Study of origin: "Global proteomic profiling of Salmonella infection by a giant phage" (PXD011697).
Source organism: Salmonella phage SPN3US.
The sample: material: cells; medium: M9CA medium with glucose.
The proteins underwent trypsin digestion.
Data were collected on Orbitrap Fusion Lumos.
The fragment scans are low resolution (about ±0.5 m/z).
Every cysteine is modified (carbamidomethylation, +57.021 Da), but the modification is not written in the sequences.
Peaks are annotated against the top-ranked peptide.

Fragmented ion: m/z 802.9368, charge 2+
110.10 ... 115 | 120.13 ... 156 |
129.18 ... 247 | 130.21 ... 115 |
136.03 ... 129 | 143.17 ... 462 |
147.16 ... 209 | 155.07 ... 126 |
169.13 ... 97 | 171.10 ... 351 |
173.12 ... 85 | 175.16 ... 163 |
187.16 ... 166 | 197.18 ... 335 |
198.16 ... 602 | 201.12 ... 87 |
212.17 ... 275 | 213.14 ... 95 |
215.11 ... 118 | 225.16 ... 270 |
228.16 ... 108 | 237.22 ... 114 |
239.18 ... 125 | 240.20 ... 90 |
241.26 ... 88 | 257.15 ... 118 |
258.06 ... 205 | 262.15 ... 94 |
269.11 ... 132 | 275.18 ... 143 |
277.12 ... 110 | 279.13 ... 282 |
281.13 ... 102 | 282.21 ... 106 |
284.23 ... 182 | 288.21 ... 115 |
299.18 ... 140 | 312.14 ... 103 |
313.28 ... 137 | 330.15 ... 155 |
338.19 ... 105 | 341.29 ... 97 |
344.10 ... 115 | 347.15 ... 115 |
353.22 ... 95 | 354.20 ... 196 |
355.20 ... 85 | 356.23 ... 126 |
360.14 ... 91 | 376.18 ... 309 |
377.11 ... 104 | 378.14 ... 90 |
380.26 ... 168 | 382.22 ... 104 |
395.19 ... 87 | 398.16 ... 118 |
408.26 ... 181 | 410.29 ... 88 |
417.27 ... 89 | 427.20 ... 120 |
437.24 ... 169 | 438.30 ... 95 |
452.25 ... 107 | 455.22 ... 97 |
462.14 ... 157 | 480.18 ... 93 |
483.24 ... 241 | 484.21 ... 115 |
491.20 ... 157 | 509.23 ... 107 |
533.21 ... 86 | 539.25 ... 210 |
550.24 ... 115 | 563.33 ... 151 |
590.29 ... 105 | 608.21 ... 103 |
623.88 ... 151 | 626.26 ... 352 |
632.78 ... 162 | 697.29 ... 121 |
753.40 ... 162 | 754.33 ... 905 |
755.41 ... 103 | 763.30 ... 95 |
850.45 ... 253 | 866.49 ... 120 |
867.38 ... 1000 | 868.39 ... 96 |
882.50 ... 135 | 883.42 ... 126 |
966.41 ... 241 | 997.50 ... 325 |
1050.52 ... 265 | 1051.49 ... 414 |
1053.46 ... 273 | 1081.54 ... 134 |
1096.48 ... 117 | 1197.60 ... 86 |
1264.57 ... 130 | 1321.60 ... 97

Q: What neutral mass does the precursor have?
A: First m/z − 1.00728, then × 2: 1603.859 Da.

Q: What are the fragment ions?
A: y(1) +K at 147.16 | y(2) +Q at 275.18 | y(3) +T at 376.18 | y(4) +Y at 539.25 | y(5) +S at 626.26 | y(6) +A at 697.29 | y(7) +G at 754.33 | y(8) +L at 867.38 | y(9) +V at 966.41 | y(10) +S at 1053.46 | y(12) +PN at 1264.57 | y(12)^2 at 632.78 | y(13) +G at 1321.60 | b(2) +GI at 171.10 | b(3) +L at 284.23 | b(4) +G at 341.29 | y(2)-H2O at 257.15 | y(2)-NH3 at 258.06 | a(2) at 143.17 | a(4) at 313.28 | a(5) at 410.29 | immonium Y at 136.03 | y(3)+i at 377.11 | y(7)+i at 755.41 | y(8)+i at 868.39

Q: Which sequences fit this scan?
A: GILGPNSVLGASYTQK
Confidence in the match: confident
Not ruled out: none

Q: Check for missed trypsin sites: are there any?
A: None were missed.

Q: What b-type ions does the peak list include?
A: b2, b3 and b4.

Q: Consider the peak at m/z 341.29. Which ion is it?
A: The ion b(4) accounts for m/z 341.29: the first 4 residues (GILG), charge 1+.